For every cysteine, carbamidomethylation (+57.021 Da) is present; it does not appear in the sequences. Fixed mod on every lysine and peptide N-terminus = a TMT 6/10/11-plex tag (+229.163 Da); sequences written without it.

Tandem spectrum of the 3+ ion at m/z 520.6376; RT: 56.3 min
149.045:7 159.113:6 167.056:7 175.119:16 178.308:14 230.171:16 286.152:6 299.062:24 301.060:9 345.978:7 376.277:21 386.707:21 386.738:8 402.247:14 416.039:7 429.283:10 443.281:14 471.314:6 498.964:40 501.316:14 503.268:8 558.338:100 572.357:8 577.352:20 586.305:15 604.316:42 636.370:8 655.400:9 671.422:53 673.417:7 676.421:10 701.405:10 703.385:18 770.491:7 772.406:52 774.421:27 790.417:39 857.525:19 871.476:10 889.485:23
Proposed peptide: EGSTVSVIGVVQR [99%]
Theoretical neutral mass: 1558.8882 Da | Explained intensity: 60% | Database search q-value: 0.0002 | Observed mass: 1558.891 Da | Order not shown by the fragments: E1-S3, V11-Q12
Identified fragments: y1 175.119, whole tag 230.171, y2-NH3 286.152, y3 402.247, y4 501.316, b3 503.268, y5 558.338, b4-H2O 586.305, b4 604.316, y6 671.422, b5 703.385, y7 770.491, b6-H2O 772.406, b6 790.417, y8 857.525, b7-H2O 871.476, b7 889.485

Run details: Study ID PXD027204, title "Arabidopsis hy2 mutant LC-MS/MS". Organism: Arabidopsis thaliana. Conditions of this sample: strain: Col-4; material: seedlings; genotype: wild type; medium: half-strength Murashige and Skoog, 1% sucrose, agar; fraction: 5. Cleaved with trypsin. Acquisition: HCD on Orbitrap Fusion Lumos.